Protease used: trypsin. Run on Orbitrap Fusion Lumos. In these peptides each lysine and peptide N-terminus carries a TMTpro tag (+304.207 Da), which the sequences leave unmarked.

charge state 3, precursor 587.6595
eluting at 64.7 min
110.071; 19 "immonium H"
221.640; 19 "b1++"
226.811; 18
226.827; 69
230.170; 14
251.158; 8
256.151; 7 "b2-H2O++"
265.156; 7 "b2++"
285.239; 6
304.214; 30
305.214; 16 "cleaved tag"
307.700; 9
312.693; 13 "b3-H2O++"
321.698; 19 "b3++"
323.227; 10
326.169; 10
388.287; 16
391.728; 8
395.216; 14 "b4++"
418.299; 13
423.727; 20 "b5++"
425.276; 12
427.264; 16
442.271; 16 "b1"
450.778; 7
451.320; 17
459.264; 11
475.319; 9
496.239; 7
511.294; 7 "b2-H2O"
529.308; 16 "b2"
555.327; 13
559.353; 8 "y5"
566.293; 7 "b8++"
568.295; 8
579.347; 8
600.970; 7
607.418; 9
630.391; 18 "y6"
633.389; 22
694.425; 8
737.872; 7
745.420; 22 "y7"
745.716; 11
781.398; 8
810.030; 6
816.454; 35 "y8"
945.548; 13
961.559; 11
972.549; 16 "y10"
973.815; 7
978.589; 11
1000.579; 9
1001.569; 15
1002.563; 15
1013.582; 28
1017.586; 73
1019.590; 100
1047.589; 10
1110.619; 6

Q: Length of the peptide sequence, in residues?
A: Its length is 14 residues.

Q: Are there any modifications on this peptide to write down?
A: Yes, the peptide is modified: oxidation on M4.

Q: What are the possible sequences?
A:
#1 HSLM(ox)GVADALAISR | 99%

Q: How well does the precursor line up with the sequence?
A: Compared with the calculated m/z (587.6598), the error amounts to -0.5 ppm.

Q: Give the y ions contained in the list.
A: y5, y6, y7, y8 and y10.

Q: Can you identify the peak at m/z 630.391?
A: m/z 630.391 is due to y6, that is, the last 6 residues (ALAISR), charge 1+.

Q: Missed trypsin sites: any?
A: No.